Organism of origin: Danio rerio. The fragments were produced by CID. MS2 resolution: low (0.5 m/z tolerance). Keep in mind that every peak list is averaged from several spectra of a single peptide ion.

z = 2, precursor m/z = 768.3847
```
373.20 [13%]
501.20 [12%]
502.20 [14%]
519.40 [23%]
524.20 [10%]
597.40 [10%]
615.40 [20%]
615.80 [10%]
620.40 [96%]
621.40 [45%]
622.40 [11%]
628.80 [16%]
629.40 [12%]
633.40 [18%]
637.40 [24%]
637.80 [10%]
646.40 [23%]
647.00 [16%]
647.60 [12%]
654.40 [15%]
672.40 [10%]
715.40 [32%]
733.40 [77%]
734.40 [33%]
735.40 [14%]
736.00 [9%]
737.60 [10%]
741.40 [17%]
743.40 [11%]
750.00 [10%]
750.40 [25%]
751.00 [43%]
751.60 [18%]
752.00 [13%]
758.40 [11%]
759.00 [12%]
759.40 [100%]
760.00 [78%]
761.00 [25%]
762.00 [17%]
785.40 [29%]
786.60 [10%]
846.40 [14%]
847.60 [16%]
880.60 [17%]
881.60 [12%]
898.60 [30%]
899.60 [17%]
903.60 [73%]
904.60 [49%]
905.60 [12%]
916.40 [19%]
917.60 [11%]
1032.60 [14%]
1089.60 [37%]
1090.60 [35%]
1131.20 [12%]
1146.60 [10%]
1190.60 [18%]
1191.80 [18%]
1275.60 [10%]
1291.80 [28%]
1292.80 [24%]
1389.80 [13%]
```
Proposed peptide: MLTTGEGILTQEDK, 99%
Modifications: none; Share of listed intensity explained: 56%; Bonds covered: 10 of 13; Stretches of unproven order: M1-L2, Q11-D13
Fragment assignments: y3-H2O (373.20), y4 (519.40), b6-H2O (615.40), y5 (620.40), y5 iso1 (621.40), b6 (633.40), y12^2+ (646.40), b7-H2O (672.40), y6 (733.40), y6 iso1 (734.40), p-H2O^2+ (759.40), b8-H2O (785.40), b8-H2O iso1 (786.60), y7 (846.40), b9-H2O (898.60), b9-H2O iso1 (899.60), y8 (903.60), y8 iso1 (904.60), b9 (916.40), b9 iso1 (917.60), y9 (1032.60), y10 (1089.60), y11 (1190.60), y12 (1291.80), y12 iso1 (1292.80), b13 (1389.80)